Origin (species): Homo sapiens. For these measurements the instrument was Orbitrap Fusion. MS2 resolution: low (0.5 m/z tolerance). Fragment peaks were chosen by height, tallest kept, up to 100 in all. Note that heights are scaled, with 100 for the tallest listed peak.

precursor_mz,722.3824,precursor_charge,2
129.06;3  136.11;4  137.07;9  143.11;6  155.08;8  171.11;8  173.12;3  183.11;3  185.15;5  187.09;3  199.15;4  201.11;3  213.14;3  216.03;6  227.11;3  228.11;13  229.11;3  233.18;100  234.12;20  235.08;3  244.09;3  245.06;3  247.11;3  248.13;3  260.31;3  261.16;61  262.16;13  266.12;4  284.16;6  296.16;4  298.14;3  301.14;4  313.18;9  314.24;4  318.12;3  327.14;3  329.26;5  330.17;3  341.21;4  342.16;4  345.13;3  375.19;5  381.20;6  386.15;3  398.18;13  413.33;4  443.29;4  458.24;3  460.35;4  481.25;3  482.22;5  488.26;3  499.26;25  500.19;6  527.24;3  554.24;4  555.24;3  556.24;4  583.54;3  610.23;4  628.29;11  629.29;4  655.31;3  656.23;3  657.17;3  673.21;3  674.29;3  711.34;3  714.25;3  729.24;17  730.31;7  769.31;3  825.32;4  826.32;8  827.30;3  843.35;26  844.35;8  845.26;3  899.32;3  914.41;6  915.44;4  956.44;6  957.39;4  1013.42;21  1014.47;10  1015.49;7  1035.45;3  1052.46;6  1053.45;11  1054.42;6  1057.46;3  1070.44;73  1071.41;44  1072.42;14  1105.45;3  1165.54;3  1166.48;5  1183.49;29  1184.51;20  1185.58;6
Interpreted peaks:
155.08	y1
284.16	y2
398.18	y3
499.26	y4
628.29	y5
729.24	y6
843.35	y7
956.44	y8
1013.42	y9
1070.44	y10
1183.49	y11
261.16	b2
488.26	b5
137.07	y1-H2O
266.12	y2-H2O
481.25	y4-H2O
482.22	y4-NH3
610.23	y5-H2O
711.34	y6-H2O
825.32	y7-H2O
826.32	y7-NH3
1052.46	y10-H2O
1053.45	y10-NH3
1165.54	y11-H2O
233.18	a2
500.19	y4 iso1
629.29	y5 iso1
730.31	y6 iso1
827.30	y7-NH3 iso1
844.35	y7 iso1
957.39	y8 iso1
1014.47	y9 iso1
1054.42	y10-NH3 iso1
1071.41	y10 iso1
1184.51	y11 iso1
Peptide: LFIGGLNTETNEK(+8.01)
Match confidence: near certain
Formula: C57[13C]6H102N14[15N]2O22; Calculated mass: 1442.7497 Da; Matched intensity: 66%; Backbone bonds with an ion: 11 of 12; Precursor neutral mass: 1442.750 Da